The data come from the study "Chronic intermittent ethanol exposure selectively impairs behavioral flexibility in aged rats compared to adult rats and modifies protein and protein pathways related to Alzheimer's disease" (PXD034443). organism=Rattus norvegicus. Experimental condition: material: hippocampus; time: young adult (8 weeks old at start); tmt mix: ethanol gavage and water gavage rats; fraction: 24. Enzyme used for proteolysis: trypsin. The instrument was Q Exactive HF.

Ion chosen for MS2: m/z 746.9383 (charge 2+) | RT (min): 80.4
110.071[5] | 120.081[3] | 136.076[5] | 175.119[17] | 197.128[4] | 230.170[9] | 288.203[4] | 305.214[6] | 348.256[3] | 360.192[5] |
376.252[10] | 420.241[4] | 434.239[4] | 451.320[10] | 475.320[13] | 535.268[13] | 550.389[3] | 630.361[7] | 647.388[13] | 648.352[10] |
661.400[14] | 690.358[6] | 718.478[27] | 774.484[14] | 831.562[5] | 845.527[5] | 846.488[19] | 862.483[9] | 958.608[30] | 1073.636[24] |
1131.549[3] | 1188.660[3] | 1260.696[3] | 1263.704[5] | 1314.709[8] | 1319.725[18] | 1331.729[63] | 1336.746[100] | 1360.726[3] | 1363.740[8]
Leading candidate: [TMTpro]-DDIVVPVYLR (confidence 99%)
Modified residues: a TMTpro tag on the N-terminus
Elemental formula: C63[13C]7H114N14[15N]2O19
Monoisotopic mass: 1491.8622 Da
Error: -0.1 ppm
Share of listed intensity explained: 32%
Bond coverage: 6 of 9
Stretches of unproven order: P6-Y8
Assignments: 958.608 is y8; 1073.636 is y9; 846.488 is b5; 175.119 is y1; 535.268 is b2; 647.388 is y5; 648.352 is b3; 630.361 is y5-NH3; 305.214 is intact tag; 136.076 is immonium Y; 360.192 is internal-PVY; 845.527 is y7; 288.203 is y2; 434.239 is y3-NH3; 420.241 is b1